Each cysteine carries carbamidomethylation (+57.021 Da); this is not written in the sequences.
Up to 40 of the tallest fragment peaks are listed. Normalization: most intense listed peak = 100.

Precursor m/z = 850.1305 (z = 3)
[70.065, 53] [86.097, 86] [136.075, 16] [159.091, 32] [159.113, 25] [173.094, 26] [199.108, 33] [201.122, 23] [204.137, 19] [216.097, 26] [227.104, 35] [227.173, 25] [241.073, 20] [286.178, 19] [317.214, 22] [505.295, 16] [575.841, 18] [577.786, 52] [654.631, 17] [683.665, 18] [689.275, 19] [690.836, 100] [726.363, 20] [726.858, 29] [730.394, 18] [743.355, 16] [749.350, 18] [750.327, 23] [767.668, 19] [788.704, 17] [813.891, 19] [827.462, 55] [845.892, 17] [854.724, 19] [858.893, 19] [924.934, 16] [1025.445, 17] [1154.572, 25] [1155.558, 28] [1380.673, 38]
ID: TALLSVQALLSAPEPDDPQDAVVAK
Estimated confidence: 90%
Modified residues: none
Molecular formula: C112H186N28O39
Precursor mass error: +10.4 ppm
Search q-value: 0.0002
Protein: E2 ubiquitin-conjugating enzyme (L484_008835, W9RHB5)
Position in protein: 105-129
Precursor neutral mass: 2547.370 Da
Identified fragments:
- y3 +VAK, 317.214
- y3 2+, 159.113
- y8, 827.462
- y11 +PDD, 1154.572
- y11 2+, 577.786
- y13 +PE, 1380.673
- y13 2+, 690.836
- y14 2+ +A, 726.363
- b2 +TA, 173.094
- b3 +L, 286.178
- y2-NH3, 201.122
- int(PE-CO), 199.108
- int(PE), 227.104
- imm P, 70.065
- imm L/I, 86.097
- y14 2+ iso1, 726.858

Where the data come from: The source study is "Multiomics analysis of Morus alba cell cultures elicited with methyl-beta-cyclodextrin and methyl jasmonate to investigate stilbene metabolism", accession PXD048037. The material is from Morus alba. Morus alba cell suspension cultures were elicited with methyl-beta-cyclodextrin plus methyl jasmonate to study stilbene biosynthesis. Elicited and control cultures were sampled over a time course, and label-free proteomics was run at 24, 48 and 72 hours alongside RNA-seq used to reannotate the genome. Recorded for this sample: material: suspension culture cells; extract: total protein, phenol extraction, tryptic digest; time: 72 h. Proteolysis: trypsin. Precursors were fragmented using CID; instrument: 6550 iFunnel Q-TOF LC/MS.